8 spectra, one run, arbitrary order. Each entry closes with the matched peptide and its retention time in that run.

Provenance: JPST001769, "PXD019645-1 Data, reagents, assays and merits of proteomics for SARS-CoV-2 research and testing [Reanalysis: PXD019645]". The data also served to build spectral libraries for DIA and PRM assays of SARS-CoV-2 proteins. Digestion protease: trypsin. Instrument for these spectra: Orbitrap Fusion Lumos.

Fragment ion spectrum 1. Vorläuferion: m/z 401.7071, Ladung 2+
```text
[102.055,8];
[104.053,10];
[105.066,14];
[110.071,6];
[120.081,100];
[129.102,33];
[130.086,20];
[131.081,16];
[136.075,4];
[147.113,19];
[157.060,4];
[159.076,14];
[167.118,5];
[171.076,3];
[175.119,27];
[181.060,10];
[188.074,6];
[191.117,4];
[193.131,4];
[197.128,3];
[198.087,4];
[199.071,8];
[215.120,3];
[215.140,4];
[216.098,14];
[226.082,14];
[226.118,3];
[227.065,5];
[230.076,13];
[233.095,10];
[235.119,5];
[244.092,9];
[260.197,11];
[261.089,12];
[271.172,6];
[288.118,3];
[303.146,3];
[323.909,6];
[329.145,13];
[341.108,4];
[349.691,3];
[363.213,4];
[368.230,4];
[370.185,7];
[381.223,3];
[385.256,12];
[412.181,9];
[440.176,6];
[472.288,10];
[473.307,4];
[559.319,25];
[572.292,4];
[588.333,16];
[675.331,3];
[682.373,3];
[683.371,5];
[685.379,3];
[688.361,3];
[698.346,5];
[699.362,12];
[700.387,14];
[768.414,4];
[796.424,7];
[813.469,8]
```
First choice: NESSPIR
Confidence: confident
Ion assignments: y(1) at 175.12; y(3) at 385.26; y(4) at 472.29; y(5) at 559.32; y(6) at 688.36; b(2) at 244.09; y(2)-NH3 at 271.17; y(3)-NH3 at 368.23; b(2)-H2O at 226.08; b(2)-NH3 at 227.07; a(2) at 216.10; E immonium at 102.06
Recorded at 3.4 min

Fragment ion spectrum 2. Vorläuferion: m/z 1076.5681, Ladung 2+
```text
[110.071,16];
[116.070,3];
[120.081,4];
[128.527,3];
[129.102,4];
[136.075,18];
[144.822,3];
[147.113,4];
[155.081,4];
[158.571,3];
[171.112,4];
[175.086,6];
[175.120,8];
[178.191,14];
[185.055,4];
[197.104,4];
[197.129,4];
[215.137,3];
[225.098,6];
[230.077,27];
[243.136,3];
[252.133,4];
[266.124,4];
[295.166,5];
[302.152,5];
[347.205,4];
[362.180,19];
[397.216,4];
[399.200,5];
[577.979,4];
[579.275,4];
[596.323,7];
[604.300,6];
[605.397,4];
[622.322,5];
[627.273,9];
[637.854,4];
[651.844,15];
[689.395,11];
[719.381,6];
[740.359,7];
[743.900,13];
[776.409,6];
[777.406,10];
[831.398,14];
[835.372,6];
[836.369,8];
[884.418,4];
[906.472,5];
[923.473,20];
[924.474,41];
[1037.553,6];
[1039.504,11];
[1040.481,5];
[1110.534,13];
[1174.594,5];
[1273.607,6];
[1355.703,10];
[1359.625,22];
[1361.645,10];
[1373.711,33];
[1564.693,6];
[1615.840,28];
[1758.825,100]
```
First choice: ISSHSDLLALHQALELEYL
Confidence: confident
Ion assignments: y(2) at 295.17; b(6) at 627.27; b(7) at 740.36; b(9) at 924.47; b(10) at 1037.55; b(12)++ at 651.84; b(13) at 1373.71; b(14)++ at 743.90; b(15) at 1615.84; b(9)-H2O at 906.47; b(13)-H2O at 1355.70; H immonium at 110.07; Y immonium at 136.08
Apparently also in the isolation window: DNYPPGFSYADFGPQFTAR, 2+, precursor 1075.49. Ions: y(1) at 175.12; b(2) at 230.08; y(3) at 347.21; y(6) at 719.38; y(8) at 923.47; y(12) at 1359.63
Recorded at 14.8 min

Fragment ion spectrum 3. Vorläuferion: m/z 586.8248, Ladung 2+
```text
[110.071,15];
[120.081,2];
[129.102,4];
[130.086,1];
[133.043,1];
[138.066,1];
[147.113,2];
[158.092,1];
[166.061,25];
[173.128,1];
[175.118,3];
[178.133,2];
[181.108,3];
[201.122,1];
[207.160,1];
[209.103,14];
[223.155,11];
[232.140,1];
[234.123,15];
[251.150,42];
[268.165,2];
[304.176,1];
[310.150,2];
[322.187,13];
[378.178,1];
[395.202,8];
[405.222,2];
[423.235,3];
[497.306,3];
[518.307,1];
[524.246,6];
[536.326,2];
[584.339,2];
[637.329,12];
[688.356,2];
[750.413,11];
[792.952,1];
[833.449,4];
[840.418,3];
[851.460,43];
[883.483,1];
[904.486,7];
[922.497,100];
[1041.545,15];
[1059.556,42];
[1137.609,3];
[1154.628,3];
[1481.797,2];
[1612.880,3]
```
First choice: IHATLLEYGR
Confidence: confident
Ion assignments: y(1) at 175.12; y(2) at 232.14; y(3) at 395.20; y(4) at 524.25; y(5) at 637.33; y(6) at 750.41; y(7) at 851.46; y(8) at 922.50; y(9) at 1059.56; b(2) at 251.15; b(3) at 322.19; b(4) at 423.24; y(1)-NH3 at 158.09; y(3)-NH3 at 378.18; y(7)-H2O at 833.45; y(8)-H2O at 904.49; y(9)-H2O at 1041.55; b(3)-H2O at 304.18; b(4)-H2O at 405.22; b(5)-H2O at 518.31; a(2) at 223.16; internal HA-CO at 181.11; internal HA at 209.10; internal HAT at 310.15; H immonium at 110.07
Recorded at 7.6 min

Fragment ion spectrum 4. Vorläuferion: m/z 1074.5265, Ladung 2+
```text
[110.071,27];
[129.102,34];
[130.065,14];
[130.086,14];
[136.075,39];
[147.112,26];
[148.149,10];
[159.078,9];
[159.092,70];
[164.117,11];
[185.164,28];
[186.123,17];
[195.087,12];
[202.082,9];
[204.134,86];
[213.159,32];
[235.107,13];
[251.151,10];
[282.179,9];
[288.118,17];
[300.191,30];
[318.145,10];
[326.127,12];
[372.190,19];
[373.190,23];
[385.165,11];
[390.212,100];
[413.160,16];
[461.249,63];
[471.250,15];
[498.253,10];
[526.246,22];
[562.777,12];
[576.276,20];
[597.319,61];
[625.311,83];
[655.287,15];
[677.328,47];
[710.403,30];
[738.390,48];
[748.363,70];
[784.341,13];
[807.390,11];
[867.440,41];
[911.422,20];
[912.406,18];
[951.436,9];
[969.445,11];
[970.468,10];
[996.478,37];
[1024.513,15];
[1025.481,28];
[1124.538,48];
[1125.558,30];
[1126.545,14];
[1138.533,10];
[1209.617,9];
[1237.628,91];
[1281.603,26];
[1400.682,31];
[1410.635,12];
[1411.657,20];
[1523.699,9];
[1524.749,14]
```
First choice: VLSMGHLEEQLYATDAWGK
Confidence: confident
Ion assignments: y(1) at 147.11; y(2) at 204.13; y(3) at 390.21; y(4) at 461.25; y(5) at 576.28; y(6) at 677.33; y(7) at 748.36; y(8) at 911.42; y(9) at 1024.51; y(11) at 1281.60; y(12) at 1410.64; b(2) at 213.16; b(3) at 300.19; b(6) at 625.31; b(7) at 738.39; b(8) at 867.44; b(9) at 996.48; b(10) at 1124.54; b(10)++ at 562.78; b(11) at 1237.63; b(12) at 1400.68; y(1)-H2O at 129.10; y(1)-NH3 at 130.09; y(2)-H2O at 186.12; y(3)-NH3 at 373.19; b(3)-H2O at 282.18; a(2) at 185.16; a(6) at 597.32; a(7) at 710.40; internal GH at 195.09; internal YA at 235.11; internal HL at 251.15; internal ATD at 288.12; internal MGH at 326.13; internal SMGH at 413.16; H immonium at 110.07; Y immonium at 136.08; W immonium at 159.09
Recorded at 12.7 min

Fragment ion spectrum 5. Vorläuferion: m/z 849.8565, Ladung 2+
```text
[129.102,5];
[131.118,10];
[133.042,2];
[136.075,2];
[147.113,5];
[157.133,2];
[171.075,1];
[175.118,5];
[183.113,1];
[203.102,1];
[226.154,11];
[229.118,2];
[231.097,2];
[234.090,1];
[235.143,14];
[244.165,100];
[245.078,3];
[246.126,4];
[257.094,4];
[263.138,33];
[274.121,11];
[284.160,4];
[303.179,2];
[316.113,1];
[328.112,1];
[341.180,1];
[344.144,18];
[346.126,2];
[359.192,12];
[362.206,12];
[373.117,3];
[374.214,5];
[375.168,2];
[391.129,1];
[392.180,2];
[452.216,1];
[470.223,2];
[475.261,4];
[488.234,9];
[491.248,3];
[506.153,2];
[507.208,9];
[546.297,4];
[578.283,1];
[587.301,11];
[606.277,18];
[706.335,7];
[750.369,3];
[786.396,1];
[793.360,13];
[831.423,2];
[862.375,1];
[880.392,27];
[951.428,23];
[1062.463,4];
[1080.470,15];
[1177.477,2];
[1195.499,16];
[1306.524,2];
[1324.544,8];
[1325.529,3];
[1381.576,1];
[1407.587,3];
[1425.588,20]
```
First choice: LC(+57.02)TEDEASSC(+57.02)ATAQR
Confidence: confident
Ion assignments: y(1) at 175.12; y(2) at 303.18; y(3) at 374.21; y(4) at 475.26; y(5) at 546.30; y(6) at 706.34; y(7) at 793.36; y(8) at 880.39; y(9) at 951.43; y(10) at 1080.47; y(11) at 1195.50; y(12) at 1324.54; y(13) at 1425.59; b(2) at 274.12; b(3) at 375.17; y(8)-H2O at 862.38; y(10)-H2O at 1062.46; y(11)-H2O at 1177.48; y(12)-H2O at 1306.52; y(13)-H2O at 1407.59; a(2) at 246.13; internal DEA at 316.11; internal TED-H2O at 328.11; internal TED at 346.13; internal C(+57.02)TE-H2O at 373.12; internal C(+57.02)TE at 391.13; internal C(+57.02)TED at 506.15; C(cam) immonium at 133.04
Recorded at 4.8 min

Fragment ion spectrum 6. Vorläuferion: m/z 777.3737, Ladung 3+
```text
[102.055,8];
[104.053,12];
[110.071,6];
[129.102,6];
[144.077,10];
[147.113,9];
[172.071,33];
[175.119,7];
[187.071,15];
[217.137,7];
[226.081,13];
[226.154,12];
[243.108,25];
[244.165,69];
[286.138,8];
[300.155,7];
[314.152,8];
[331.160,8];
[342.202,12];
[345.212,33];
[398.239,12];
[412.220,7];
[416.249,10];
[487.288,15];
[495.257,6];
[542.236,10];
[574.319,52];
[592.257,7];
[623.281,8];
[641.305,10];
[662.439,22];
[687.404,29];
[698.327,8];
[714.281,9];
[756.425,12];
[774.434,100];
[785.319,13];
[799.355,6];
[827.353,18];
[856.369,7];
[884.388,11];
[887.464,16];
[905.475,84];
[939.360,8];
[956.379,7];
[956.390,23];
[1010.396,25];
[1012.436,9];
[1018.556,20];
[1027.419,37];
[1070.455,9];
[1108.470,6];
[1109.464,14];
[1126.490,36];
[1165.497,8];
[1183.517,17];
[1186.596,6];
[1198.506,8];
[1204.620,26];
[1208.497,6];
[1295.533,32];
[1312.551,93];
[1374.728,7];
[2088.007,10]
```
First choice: NGANEGFHEAVGEIMSLSAATPK
Confidence: confident
Ion assignments: y(1) at 147.11; y(2) at 244.17; y(3) at 345.21; y(4) at 416.25; y(5) at 487.29; y(6) at 574.32; y(7) at 687.40; y(8) at 774.43; y(9) at 905.48; y(10) at 1018.56; y(12) at 1204.62; y(14) at 1374.73; y(20) at 2088.01; b(2) at 172.07; b(3) at 243.11; b(9) at 956.39; b(10) at 1027.42; b(11) at 1126.49; b(12) at 1183.52; b(12)++ at 592.26; b(13) at 1312.55; y(1)-H2O at 129.10; y(2)-H2O at 226.15; y(4)-H2O at 398.24; y(8)-H2O at 756.43; y(9)-H2O at 887.46; b(3)-NH3 at 226.08; b(9)-NH3 at 939.36; b(10)-NH3 at 1010.40; b(11)-H2O at 1108.47; b(11)-NH3 at 1109.46; b(12)-H2O at 1165.50; b(13)-NH3 at 1295.53; a(2) at 144.08; internal EG at 187.07; internal VGE at 286.14; internal EAV at 300.16; internal SAAT at 331.16; E immonium at 102.06; M immonium at 104.05; H immonium at 110.07
Recorded at 13.2 min

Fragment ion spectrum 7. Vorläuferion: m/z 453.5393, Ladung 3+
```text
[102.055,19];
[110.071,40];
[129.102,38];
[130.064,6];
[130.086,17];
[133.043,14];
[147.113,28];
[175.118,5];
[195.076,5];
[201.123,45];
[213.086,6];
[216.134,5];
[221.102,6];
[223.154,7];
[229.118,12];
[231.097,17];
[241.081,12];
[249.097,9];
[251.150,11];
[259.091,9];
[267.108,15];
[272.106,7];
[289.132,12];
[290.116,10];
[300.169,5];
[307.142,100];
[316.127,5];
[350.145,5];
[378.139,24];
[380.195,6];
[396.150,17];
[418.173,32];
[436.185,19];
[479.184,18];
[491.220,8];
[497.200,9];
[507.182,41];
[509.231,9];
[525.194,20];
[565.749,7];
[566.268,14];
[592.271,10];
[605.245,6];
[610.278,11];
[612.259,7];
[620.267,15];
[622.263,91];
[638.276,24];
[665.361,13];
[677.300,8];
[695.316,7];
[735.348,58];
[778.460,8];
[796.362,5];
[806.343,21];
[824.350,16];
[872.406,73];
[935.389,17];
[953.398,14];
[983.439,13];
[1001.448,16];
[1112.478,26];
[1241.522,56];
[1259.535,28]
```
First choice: VEEEHLWEC(+57.02)K
Confidence: confident
Ion assignments: y(1) at 147.11; y(2) at 307.14; y(3) at 436.19; y(4) at 622.26; y(5) at 735.35; y(6) at 872.41; y(7) at 1001.45; y(8)++ at 565.75; y(9) at 1259.54; b(2) at 229.12; y(1)-H2O at 129.10; y(1)-NH3 at 130.09; y(2)-H2O at 289.13; y(2)-NH3 at 290.12; y(3)-H2O at 418.17; y(7)-H2O at 983.44; y(8)-H2O at 1112.48; y(9)-H2O at 1241.52; a(2) at 201.12; internal HL-CO at 223.15; internal EE-CO at 231.10; internal EE-H2O at 241.08; internal EH-H2O at 249.10; internal HL at 251.15; internal EE at 259.09; internal EH at 267.11; internal LW at 300.17; internal WE at 316.13; internal EEH-H2O at 378.14; internal EHL at 380.20; internal EEH at 396.15; internal EEHL at 509.23; internal EEEH at 525.19; internal EHLW at 566.27; E immonium at 102.06; H immonium at 110.07; C(cam) immonium at 133.04
Recorded at 6.4 min

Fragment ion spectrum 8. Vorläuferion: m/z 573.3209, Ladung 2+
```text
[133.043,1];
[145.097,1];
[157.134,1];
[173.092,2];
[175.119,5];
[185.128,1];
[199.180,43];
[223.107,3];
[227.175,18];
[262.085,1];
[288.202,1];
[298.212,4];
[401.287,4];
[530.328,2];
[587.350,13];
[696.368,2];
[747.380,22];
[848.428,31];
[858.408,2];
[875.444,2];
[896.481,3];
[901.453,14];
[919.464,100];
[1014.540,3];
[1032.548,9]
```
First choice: IIATC(+57.02)GELLR
Confidence: confident
Ion assignments: y(1) at 175.12; y(2) at 288.20; y(3) at 401.29; y(4) at 530.33; y(5) at 587.35; y(6) at 747.38; y(7) at 848.43; y(8) at 919.46; y(9) at 1032.55; b(2) at 227.18; b(3) at 298.21; y(8)-H2O at 901.45; y(9)-H2O at 1014.54; a(2) at 199.18; internal AT-CO at 145.10; internal IA-CO at 157.13; internal AT at 173.09; internal IA at 185.13; internal TC(+57.02) at 262.09; C(cam) immonium at 133.04
Recorded at 9.3 min